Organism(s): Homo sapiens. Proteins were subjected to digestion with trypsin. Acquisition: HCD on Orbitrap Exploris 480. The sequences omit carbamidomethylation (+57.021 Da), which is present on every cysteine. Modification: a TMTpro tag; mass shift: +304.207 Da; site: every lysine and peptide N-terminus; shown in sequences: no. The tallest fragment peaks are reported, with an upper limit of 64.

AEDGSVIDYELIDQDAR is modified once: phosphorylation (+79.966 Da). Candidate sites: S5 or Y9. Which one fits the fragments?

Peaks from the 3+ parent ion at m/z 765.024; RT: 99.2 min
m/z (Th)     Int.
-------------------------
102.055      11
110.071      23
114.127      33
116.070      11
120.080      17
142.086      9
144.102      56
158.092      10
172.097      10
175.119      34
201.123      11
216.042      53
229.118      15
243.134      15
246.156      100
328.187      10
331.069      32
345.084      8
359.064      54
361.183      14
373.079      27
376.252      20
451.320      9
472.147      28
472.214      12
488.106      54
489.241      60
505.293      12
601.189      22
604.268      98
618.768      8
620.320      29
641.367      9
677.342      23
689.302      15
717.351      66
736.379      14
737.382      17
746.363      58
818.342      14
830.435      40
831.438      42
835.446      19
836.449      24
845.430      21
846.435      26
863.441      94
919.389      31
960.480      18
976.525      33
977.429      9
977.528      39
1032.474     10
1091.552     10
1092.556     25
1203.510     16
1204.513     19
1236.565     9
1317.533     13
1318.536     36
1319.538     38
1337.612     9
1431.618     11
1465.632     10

Site: Y9. Peptide: AEDGSVIDY(ph)ELIDQDAR. The ion evidence from b6 at 863.441, b7 at 976.525 and y10 at 1317.533 matches a modified Y9 and not a modification on S5.

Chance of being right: 99%
Peak annotations: 175.119 y1, 246.156 y2, 361.183 y3, 489.241 y4, 604.268 y5, 717.351 y6, 830.435 y7, 1317.533 y10, 376.252 b1, 505.293 b2, 620.320 b3, 677.342 b4, 863.441 b6, 976.525 b7, 1091.552 b8, 158.092 y1-NH3, 472.214 y4-NH3, 746.363 b5-H2O, 845.430 b6-H2O, 835.446 a6, 201.123 int. ID-CO, 229.118 int. ID, 243.134 int. EL, 328.187 int. VID, 331.069 int. DY(ph)-CO, 345.084 int. Y(ph)E-CO, 359.064 int. DY(ph), 373.079 int. Y(ph)E, 472.147 int. IDY(ph), 488.106 int. DY(ph)E, 601.189 int. IDY(ph)E, 102.055 immonium E, 216.042 immonium Y(ph), 831.438 y7 M+1, 977.528 b7 M+1